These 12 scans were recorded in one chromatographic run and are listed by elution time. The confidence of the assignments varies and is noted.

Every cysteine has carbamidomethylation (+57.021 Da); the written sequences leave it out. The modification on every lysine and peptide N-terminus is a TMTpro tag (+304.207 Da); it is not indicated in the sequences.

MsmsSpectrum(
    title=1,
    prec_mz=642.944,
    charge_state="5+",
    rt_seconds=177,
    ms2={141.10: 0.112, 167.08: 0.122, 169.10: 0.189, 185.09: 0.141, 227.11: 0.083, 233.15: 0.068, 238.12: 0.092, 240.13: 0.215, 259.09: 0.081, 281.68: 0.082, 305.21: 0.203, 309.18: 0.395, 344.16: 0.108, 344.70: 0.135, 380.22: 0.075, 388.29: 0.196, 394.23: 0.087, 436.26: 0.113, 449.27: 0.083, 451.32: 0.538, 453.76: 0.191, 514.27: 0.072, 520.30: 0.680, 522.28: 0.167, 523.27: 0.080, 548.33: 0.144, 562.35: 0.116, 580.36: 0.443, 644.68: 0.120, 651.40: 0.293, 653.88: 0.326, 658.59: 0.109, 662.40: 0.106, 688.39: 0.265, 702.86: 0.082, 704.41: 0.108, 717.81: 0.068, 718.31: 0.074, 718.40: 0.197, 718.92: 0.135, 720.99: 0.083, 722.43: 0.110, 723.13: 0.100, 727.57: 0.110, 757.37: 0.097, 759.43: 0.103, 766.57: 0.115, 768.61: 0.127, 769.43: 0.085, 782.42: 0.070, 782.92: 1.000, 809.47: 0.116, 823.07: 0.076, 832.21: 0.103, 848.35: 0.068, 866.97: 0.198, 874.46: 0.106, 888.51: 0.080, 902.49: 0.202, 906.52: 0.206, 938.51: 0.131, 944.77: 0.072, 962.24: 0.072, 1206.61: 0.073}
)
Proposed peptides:
#1 GSAPAADKEEPAAAGSGAASPSAAEK (very high)
Molecular formula: C118[13C]21H227N31[15N]6O48
Bond coverage: 16 of 25
From protein: Myristoylated alanine-rich C-kinase substrate (MARCKS, P29966)
Measured neutral mass: 3209.684 Da
Order taken from the database: G1-S2, P4-A5, P11-A12, A14-S20
What each peak is:
141.10  int(AP-CO)
167.08  int(SP-H2O)
169.10  int(AP)
185.09  int(SP)
240.13  int(APA)
259.09  int(EE)
281.68  y2-H2O++
305.21  cleaved tag
449.27  b2
451.32  y1
453.76  y6++
520.30  b3
548.33  int(DK)
562.35  y2-H2O
580.36  y2
651.40  y3
653.88  b8++
688.39  b5
718.40  b9++
722.43  y4
759.43  b6
782.92  b10++
809.47  y5
866.97  b12++
874.46  b7
888.51  y6-H2O
902.49  b13++
906.52  y6

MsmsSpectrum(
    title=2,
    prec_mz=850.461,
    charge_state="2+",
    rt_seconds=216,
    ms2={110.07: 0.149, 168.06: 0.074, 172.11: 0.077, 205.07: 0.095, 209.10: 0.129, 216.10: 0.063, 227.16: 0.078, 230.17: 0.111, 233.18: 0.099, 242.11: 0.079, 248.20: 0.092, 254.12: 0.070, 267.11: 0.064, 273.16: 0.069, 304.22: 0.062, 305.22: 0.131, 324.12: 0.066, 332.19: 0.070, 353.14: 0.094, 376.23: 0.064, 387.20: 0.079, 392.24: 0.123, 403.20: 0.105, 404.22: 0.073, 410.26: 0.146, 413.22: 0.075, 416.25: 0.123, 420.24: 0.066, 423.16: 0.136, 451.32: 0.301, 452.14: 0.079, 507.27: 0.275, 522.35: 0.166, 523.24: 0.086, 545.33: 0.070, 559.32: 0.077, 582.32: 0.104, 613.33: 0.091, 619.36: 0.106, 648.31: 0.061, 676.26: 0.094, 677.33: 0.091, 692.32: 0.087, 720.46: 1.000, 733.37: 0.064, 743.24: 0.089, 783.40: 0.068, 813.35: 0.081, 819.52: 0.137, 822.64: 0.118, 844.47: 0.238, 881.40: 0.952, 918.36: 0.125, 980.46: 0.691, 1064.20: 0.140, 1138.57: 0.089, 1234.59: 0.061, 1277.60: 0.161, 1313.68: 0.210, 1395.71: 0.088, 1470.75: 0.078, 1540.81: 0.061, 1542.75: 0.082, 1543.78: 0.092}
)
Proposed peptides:
#1 SDVCDVPTAK (very high)
Molecular formula: C60[13C]14H124N14[15N]4O24S
Bond coverage: 6 of 9
From protein: Bifunctional purine biosynthesis protein ATIC (ATIC, P31939)
Measured neutral mass: 1698.907 Da
Order taken from the database: V3-D5, P7-T8
What each peak is:
392.24  b1
451.32  y1
507.27  b2
522.35  y2
720.46  y4
819.52  y5
881.40  b5
980.46  b6

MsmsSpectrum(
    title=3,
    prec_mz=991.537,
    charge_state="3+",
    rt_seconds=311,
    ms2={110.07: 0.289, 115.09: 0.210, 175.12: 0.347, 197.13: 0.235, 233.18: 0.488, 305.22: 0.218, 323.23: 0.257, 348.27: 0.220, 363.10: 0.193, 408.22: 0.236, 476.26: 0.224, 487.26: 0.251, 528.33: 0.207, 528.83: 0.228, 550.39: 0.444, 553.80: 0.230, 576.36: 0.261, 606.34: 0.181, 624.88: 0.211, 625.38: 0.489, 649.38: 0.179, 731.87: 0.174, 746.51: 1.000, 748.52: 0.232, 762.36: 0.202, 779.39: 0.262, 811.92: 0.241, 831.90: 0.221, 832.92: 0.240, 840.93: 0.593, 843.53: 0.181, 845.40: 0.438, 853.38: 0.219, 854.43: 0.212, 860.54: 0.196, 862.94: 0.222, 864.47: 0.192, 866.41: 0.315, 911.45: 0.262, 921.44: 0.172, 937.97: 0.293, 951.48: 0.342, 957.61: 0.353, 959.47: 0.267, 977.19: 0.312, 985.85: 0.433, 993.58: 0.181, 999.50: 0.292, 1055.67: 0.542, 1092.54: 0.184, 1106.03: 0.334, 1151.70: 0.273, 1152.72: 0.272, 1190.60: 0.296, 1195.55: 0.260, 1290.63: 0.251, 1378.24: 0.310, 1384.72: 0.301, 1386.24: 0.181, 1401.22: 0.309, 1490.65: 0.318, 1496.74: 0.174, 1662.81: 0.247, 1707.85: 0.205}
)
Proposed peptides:
#1 AGTRTDSREDEISPPPPNPVVK via the M+2 peak (low)
Measured neutral mass: 2971.589 Da (M+2 peak)
What each peak is:
305.22  cleaved tag
550.39  y2
576.36  y8++
624.88  y9++
625.38  y9++ iso1
746.51  y4
843.53  y5-NH3
860.54  y5
957.61  y6
1151.70  y8

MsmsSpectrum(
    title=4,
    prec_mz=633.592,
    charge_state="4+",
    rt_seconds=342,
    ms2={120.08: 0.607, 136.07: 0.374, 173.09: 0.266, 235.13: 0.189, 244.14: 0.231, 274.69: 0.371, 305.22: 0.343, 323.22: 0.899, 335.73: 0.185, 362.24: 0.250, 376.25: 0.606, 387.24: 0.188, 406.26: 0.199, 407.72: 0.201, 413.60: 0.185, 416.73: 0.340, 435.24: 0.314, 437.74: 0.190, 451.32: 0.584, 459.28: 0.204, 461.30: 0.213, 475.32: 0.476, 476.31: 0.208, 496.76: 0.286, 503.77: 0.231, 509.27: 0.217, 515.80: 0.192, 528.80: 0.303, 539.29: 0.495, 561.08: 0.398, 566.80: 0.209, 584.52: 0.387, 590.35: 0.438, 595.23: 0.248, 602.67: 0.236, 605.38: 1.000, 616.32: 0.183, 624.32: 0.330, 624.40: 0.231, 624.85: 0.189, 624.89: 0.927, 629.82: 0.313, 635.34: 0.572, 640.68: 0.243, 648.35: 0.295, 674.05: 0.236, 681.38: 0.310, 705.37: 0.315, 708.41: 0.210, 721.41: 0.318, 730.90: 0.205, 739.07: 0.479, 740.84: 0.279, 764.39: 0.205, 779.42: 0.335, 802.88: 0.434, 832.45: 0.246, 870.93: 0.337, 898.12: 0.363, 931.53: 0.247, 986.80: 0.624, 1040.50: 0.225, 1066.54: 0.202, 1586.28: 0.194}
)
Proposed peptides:
#1 AVDNQVYVATASPARDDK via the M+3 peak (very low)
#2 AVDN[+0.9840]QVYVATASPARDDK via the M+2 peak (very low)
The extra dalton could be deamidation or an isotope peak.
Measured neutral mass: 2530.339 Da (M+3 peak)
What each peak is (best match):
136.07  immonium Y
305.22  cleaved tag
376.25  b1
451.32  y1
475.32  b2
590.35  b3
624.32  y9-NH3++
681.38  y3
832.45  b5
931.53  b6

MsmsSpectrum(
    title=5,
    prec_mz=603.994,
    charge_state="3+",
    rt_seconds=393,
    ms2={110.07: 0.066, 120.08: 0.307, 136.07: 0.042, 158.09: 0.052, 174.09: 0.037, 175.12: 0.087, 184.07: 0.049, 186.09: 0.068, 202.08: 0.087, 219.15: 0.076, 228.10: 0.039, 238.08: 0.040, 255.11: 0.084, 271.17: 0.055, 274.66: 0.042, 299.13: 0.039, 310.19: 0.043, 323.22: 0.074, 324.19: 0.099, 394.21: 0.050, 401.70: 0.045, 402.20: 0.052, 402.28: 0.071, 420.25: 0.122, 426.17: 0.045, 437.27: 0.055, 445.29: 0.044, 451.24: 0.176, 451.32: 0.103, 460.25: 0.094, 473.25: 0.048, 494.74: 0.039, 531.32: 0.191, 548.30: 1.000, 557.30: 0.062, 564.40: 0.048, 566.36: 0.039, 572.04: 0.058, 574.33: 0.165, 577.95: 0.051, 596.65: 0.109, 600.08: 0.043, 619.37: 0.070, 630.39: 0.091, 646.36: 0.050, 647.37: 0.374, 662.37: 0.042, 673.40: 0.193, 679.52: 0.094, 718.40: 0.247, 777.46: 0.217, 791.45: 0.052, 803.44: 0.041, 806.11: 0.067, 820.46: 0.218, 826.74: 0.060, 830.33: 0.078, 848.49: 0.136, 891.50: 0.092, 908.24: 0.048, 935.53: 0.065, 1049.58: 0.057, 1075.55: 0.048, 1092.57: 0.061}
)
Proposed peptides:
#1 DQVANSAFVER[+0.9840]LR (high)
Molecular formula: C72[13C]7H129N21[15N]2O25
Bond coverage: 10 of 12
From protein: Heat shock protein HSP 90-alpha (HSP90AA1, P07900)
Measured neutral mass: 1808.960 Da
Order taken from the database: N5-S6, R11-L12
What each peak is:
120.08  immonium F
158.09  y1-NH3
174.09  int(NS-CO)
175.12  y1
184.07  int(NS-H2O)
186.09  int(AN)
202.08  int(NS)
271.17  y2-NH3
420.25  b1
445.29  y3
548.30  b2
557.30  y4-NH3
574.33  y4
619.37  a3
647.37  b3
673.40  y5
718.40  b4
803.44  y6-NH3
820.46  y6
891.50  y7
1075.55  y9-NH3
1092.57  y9

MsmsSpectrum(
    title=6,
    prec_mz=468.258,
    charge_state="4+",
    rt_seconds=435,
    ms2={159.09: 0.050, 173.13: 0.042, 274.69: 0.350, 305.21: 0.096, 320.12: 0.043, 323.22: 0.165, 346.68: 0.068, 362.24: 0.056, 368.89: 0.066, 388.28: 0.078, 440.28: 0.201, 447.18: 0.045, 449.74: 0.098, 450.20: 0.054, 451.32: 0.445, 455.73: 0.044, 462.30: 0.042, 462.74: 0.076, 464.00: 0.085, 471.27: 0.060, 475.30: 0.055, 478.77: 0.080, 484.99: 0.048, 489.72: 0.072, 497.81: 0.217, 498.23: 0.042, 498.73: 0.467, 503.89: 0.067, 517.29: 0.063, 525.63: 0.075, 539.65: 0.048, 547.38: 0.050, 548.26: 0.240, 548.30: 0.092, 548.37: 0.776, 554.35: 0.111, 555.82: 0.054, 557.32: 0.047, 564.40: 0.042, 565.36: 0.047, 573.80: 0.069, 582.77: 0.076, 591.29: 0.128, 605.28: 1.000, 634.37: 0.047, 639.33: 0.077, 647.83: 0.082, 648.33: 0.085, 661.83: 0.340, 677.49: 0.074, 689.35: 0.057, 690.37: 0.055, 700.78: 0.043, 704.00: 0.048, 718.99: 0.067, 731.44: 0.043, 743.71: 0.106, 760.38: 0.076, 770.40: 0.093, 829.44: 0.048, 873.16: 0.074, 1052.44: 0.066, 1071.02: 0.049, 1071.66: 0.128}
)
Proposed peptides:
#1 GEGPDVDVNLPK, carrying a sodium ion in place of a proton (+21.982 Da) at an undetermined site (high)
From protein: Neuroblast differentiation-associated protein AHNAK (AHNAK, Q09666)
Measured neutral mass: 1869.003 Da
What each peak is:
274.69  y2++
305.21  cleaved tag
362.24  b1
451.32  y1
464.00  precursor-NH3++++
548.30  b3
548.37  y2
555.82  y7++
690.37  y10++
760.38  b5

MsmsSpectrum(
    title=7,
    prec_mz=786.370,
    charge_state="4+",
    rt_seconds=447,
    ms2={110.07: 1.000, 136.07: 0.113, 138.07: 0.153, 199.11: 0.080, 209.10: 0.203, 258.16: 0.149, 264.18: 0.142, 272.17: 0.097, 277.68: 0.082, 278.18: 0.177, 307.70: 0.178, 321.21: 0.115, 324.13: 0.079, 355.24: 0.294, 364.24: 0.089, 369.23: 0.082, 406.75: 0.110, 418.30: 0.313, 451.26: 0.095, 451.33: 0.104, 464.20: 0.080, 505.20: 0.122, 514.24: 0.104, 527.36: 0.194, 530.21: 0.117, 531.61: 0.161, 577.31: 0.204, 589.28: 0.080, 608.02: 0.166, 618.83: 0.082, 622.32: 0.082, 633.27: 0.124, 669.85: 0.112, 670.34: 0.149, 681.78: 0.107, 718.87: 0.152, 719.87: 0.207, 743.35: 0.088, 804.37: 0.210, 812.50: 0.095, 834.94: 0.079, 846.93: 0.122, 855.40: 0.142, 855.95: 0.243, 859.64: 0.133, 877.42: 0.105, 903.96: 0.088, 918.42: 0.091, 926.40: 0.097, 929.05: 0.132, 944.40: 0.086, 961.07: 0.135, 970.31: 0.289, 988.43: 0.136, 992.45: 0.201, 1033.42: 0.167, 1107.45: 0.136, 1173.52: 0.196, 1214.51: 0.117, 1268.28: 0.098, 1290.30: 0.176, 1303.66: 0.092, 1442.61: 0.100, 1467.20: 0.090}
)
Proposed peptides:
#1 LHSLGPEDEGVYHCAPSAWVQHADY (high)
Molecular formula: C134[13C]7H201N35[15N]2O43S
Bond coverage: 11 of 24
From protein: Immunoglobulin superfamily member 8 (IGSF8, Q969P0)
Measured neutral mass: 3141.451 Da
Order taken from the database: S3-G5, P6-D8, E9-G10, Y12-A15, P16-A18, H22-Y25
What each peak is:
110.07  immonium H
136.07  immonium Y
278.18  b2++
324.13  int(HAD)
369.23  b4-H2O++
406.75  b5++
418.30  b1
505.20  y4
527.36  a2
577.31  b8++
633.27  y5
670.34  b10++
719.87  b11++
804.37  b19+++
812.50  b5
918.42  y7
1173.52  y10

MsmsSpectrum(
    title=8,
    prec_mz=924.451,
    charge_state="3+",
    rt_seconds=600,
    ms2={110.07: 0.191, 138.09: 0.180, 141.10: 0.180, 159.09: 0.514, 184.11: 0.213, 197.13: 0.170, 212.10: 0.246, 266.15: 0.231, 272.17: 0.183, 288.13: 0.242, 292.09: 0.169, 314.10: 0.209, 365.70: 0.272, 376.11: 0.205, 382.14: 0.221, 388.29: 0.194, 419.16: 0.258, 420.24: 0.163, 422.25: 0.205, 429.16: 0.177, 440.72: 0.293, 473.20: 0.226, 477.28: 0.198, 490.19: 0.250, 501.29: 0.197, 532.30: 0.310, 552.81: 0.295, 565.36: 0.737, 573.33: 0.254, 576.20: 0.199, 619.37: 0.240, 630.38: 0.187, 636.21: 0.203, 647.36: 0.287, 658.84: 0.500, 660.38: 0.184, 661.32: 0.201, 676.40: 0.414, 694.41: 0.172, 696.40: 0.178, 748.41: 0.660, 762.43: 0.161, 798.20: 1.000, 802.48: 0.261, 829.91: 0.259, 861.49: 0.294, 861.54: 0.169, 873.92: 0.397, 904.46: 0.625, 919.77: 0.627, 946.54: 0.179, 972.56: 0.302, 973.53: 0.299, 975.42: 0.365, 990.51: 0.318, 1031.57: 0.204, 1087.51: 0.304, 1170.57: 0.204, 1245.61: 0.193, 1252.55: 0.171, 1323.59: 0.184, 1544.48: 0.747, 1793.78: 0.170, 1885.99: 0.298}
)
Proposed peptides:
#1 DNLTLWTSDMQGDGE[-18.0106]EQNK (very low)
#2 DNLTLWTSDMQGDGEE[-18.0106]QNK (very low)
The site of the modification is ambiguous.
Measured neutral mass: 2770.331 Da
What each peak is (best match):
159.09  immonium W
420.24  b1
565.36  y2
619.37  a3
647.36  b3
748.41  b4
861.49  b5
990.51  y6

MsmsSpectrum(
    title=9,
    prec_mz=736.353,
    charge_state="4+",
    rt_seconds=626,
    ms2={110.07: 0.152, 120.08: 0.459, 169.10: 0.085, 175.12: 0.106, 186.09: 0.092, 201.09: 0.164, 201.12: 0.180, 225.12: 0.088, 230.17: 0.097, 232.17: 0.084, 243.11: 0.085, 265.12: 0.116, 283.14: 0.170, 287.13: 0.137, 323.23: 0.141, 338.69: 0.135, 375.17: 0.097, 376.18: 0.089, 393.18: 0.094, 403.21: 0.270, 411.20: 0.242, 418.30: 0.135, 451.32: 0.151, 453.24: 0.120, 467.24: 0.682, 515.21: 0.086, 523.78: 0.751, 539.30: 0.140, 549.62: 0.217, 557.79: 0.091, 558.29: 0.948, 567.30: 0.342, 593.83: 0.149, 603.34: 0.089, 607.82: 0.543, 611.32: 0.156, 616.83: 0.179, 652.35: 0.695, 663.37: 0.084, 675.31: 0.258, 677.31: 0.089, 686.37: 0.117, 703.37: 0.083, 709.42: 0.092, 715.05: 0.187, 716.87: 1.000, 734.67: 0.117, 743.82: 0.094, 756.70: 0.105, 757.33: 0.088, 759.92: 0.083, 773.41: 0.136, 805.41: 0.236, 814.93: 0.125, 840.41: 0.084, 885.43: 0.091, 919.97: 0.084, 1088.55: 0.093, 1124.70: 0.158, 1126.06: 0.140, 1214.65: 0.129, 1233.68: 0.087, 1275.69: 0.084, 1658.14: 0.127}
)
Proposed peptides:
#1 AYHEQLSVAEITNACFEPANQM[+15.9949]V (very high)
Molecular formula: C121[13C]7H197N31[15N]2O42S2
Bond coverage: 12 of 22
Measured neutral mass: 2941.383 Da
Order taken from the database: A1-H3, T12-E17, P18-N20, M22-V23
What each peak is:
110.07  immonium H
120.08  immonium F
169.10  int(PA)
186.09  int(NA)
201.09  int(AE)
201.12  y2-CH4SO
243.11  int(NQ)
265.12  y2
283.14  int(PAN)
287.13  int(TNA)
338.69  b3++
375.17  y3-H2O
393.18  y3
403.21  b4++
411.20  int(PANQ)
467.24  b5++
523.78  b6++
558.29  b7-H2O++
567.30  b7++
607.82  b8-H2O++
616.83  b8++
652.35  b9++
675.31  y6
716.87  b10++
773.41  b11++
805.41  b4
814.93  b12-H2O++
1214.65  b8-H2O

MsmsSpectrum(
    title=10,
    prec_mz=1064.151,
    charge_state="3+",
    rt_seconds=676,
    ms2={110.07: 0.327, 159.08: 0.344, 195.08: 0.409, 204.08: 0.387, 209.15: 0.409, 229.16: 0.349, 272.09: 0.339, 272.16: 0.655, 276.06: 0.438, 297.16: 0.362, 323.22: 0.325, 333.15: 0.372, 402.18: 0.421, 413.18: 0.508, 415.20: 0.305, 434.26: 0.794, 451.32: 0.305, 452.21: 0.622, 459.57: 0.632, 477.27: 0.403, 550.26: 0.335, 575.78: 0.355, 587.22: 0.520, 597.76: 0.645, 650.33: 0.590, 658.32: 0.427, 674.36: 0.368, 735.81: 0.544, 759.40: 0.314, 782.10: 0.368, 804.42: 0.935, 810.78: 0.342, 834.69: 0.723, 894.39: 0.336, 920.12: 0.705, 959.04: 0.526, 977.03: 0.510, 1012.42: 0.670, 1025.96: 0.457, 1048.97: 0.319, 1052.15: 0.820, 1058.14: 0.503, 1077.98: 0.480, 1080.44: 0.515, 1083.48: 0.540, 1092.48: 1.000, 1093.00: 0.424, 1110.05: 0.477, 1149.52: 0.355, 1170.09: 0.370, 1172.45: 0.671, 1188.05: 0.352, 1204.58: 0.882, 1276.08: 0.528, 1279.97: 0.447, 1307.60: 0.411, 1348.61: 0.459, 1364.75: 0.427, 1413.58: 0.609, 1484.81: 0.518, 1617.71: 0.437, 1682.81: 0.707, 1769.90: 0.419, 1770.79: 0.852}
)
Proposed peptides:
#1 ESESCDCLQGFQLTHSLGGGTGSGMGTL (high)
Molecular formula: C124[13C]7H209N35[15N]2O49S3
Bond coverage: 8 of 27
Measured neutral mass: 3189.431 Da
Order taken from the database: S2-E3, S4-D6, L8-Q9, G10-H15, G18-L28
What each peak is:
110.07  immonium H
272.16  y3-H2O
333.15  int(QGF)
402.18  int(CLQ)
434.26  b1
650.33  b3
894.39  y11
1012.42  b6
1048.97  b15++
1058.14  precursor-H2O+++
1083.48  b16-H2O++
1092.48  b16++
1172.45  b7
1276.08  b21-H2O++
1348.61  b23-NH3++
1413.58  b9

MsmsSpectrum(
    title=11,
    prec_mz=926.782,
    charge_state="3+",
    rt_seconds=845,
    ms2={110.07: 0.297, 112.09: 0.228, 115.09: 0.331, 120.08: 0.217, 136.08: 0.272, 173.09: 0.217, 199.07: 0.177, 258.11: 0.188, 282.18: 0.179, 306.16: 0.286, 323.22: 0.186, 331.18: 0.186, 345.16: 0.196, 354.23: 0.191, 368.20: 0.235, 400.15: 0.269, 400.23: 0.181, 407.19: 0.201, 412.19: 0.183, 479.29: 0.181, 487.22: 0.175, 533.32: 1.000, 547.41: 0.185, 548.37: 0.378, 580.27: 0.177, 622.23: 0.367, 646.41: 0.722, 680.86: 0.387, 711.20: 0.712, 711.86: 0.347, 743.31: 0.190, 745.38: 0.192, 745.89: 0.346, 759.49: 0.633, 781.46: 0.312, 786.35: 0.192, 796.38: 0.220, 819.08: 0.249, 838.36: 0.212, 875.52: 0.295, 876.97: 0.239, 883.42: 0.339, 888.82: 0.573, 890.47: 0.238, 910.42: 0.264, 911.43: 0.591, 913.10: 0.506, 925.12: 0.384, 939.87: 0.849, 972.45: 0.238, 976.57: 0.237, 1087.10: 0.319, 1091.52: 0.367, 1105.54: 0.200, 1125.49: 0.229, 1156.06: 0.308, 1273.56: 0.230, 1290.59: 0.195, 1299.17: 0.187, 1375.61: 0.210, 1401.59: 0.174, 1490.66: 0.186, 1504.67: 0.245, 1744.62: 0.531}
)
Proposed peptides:
#1 LDILDTAGQEEFGAMR[+0.9840]EQYMR (very low)
#2 LDILDTAGQEEFGAMREQ[+0.9840]YMR (very low)
The site of the modification is ambiguous.
Measured neutral mass: 2777.324 Da
What each peak is (best match):
112.09  immonium R-NH3
120.08  immonium F
136.08  immonium Y
306.16  y2
533.32  b2
646.41  b3
759.49  b4
838.36  y13++
883.42  y6
1091.52  b17++
1125.49  y9-NH3
1401.59  y11-NH3

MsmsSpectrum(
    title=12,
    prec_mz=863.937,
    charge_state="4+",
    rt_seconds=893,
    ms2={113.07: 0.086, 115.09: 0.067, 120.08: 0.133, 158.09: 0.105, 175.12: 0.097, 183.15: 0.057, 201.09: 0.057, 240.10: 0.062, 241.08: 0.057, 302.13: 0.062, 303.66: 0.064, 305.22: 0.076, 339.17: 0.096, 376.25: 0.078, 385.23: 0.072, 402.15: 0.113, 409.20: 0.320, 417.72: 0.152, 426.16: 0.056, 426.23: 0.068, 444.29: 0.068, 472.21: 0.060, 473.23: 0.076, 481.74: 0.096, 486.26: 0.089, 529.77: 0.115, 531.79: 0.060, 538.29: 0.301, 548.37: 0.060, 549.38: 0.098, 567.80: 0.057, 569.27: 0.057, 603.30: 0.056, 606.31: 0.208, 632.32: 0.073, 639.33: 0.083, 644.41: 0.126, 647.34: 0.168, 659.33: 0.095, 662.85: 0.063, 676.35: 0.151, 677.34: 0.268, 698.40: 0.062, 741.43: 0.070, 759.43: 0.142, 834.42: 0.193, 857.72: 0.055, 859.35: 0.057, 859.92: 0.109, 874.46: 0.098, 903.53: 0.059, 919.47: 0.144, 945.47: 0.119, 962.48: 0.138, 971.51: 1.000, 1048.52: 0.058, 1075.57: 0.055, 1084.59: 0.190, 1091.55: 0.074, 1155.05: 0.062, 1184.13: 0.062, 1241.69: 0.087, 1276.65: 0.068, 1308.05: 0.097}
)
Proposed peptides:
#1 ADDARQ[+0.9840]LFALSCTAEEQGVLPDDLSGVIR via the M+1 peak (high)
Molecular formula: C141[13C]7H240N38[15N]2O52S
Bond coverage: 13 of 28
From protein: Guanine nucleotide-binding protein G(i) subunit alpha-2 (GNAI2, P04899)
Measured neutral mass: 3451.719 Da (M+1 peak)
Order taken from the database: R5-Q6, F8-A9, L10-V19, L24-S25, G26-I28
What each peak is:
120.08  immonium F
158.09  y1-NH3
175.12  y1
201.09  int(AE)
302.13  int(TAE)
376.25  b1
444.29  y4
472.21  int(DARQ[+0.9840])
473.23  b6-NH3++
481.74  b6++
486.26  y9++
529.77  b7-NH3++
538.29  b7++
603.30  b8-NH3++
606.31  b3
644.41  y6
647.34  b9++
659.33  b4-H2O
676.35  y13-NH3++
677.34  b4
741.43  y7-H2O
759.43  y7
874.46  y8
945.47  b6-NH3
962.48  b6
971.51  y9
1075.57  b7
1084.59  y10
1276.65  b9-NH3

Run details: Source organism: Homo sapiens. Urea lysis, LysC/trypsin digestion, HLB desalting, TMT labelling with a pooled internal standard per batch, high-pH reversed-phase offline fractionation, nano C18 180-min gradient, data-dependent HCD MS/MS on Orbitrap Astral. The sample: run type: fraction series; material: spinal cord tissue; extract: high-pH reversed-phase peptide fraction; fraction: 62. Digestion: trypsin. Spectra were acquired by HCD fragmentation; the instrument was Orbitrap Astral.